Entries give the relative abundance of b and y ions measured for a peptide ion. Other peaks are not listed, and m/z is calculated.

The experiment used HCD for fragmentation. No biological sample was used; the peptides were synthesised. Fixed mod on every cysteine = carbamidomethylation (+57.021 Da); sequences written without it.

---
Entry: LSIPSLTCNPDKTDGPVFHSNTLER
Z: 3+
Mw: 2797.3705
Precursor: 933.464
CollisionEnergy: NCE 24
mz: [175.12, 201.12, 428.72, 502.25, 600.31, 628.82, 719.37, 800.91, 856.43, 906.95, 963.97, 1003.50, 1040.51, 1043.98, 1094.51, 1151.05, 1194.57, 1243.09, 1256.64, 1542.75]
rel_int: [69, 138, 34, 34, 34, 551, 103, 69, 138, 103, 69, 69, 34, 103, 207, 34, 103, 999, 69, 103]
assignment: ["y1", "b2", "y7^2+", "y8^2+", "y10^2+", "y11^2+", "y6", "y14^2+", "y7", "y16^2+", "y17^2+", "y8", "b19^2+", "y18^2+", "y19^2+", "y20^2+", "y21^2+", "y22^2+", "y11", "b14"]

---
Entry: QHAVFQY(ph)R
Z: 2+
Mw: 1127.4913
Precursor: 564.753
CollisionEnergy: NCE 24
mz: [175.12, 266.12, 337.16, 418.15, 436.23, 500.72, 546.21, 693.28, 792.34, 863.38]
rel_int: [110, 190, 110, 90, 70, 260, 240, 999, 470, 779]
assignment: ["y1", "b2", "b3", "y2", "b4", "y7^2+", "y3", "y4", "y5", "y6"]

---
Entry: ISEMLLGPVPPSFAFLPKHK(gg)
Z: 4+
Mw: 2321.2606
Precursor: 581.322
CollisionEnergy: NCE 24
mz: [201.12, 261.16, 461.21, 461.59, 526.96, 545.97, 574.29, 623.36, 643.36, 687.37, 691.88, 741.42, 744.40, 789.94, 818.45, 841.45, 875.00, 940.52]
rel_int: [10, 20, 40, 280, 30, 10, 80, 50, 100, 40, 999, 50, 160, 40, 90, 20, 30, 30]
assignment: ["b2", "y1", "b4", "y11^3+", "y13^3+", "y14^3+", "b5", "y4", "y10^2+", "b6", "y11^2+", "y12^2+", "b7", "y13^2+", "y14^2+", "b8", "y15^2+", "b9"]